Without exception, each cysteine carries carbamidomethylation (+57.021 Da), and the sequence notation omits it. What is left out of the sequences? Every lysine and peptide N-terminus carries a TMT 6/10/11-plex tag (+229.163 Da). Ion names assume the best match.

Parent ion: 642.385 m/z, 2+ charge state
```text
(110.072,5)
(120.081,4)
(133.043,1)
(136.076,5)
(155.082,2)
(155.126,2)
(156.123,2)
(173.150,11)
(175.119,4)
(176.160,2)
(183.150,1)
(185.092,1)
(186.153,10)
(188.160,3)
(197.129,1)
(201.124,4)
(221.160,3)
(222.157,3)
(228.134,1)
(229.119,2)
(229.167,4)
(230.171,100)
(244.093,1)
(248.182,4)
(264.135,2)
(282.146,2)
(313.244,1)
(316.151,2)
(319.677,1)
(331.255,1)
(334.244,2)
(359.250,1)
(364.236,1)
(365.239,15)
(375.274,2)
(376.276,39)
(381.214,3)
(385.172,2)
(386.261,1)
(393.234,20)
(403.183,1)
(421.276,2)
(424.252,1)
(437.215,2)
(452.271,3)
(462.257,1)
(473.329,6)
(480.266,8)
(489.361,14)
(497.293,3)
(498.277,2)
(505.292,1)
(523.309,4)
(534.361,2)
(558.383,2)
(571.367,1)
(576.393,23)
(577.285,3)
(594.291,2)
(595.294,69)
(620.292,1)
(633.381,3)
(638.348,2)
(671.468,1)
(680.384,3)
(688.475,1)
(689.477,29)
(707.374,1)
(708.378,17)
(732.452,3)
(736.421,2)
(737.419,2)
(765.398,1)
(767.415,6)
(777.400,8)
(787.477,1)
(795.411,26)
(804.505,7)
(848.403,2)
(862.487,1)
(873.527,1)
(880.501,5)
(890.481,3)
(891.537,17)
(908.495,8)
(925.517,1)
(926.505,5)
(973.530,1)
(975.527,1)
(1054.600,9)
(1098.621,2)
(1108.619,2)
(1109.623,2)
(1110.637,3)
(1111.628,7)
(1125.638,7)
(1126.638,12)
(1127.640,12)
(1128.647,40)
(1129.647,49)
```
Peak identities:
136.076 imm. Y
201.124 LS internal
229.119 N[Deamidated]L internal
230.171 tag ion
316.151 SN[Deamidated]L internal
359.250 y1-NH3
365.239 a1
376.276 y1
393.234 b1
403.183 SN[Deamidated]LS internal
452.271 a2
462.257 b2-H2O
480.266 b2
489.361 y2
558.383 y3-H2O
576.393 y3
577.285 b3-H2O
595.294 b3
633.381 p-H2O^2+
671.468 y4-H2O
680.384 a4
689.477 y4
708.378 b4
767.415 a5
777.400 b5-H2O
787.477 y5-NH3
795.411 b5
804.505 y5
873.527 y6-H2O
880.501 a6
890.481 b6-H2O
891.537 y6
908.495 b6
What it could be:
1. YSN[Deamidated]LSLK 0.99
Modified residues: deamidation on N3
Molecular formula: C53[13C]8H100N10[15N]2O17
Calculated monoisotopic mass: 1282.7538 Da
Intensity explained: 62%
Organism: Mus musculus
Neutral mass: 1282.755 Da

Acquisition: The sample is from Mus musculus. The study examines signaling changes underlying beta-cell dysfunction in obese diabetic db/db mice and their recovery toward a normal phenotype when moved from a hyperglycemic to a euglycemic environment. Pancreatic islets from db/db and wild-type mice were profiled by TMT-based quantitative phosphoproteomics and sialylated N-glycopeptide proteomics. Sample details: strain: C57BL/6J; material: pancreatic islets.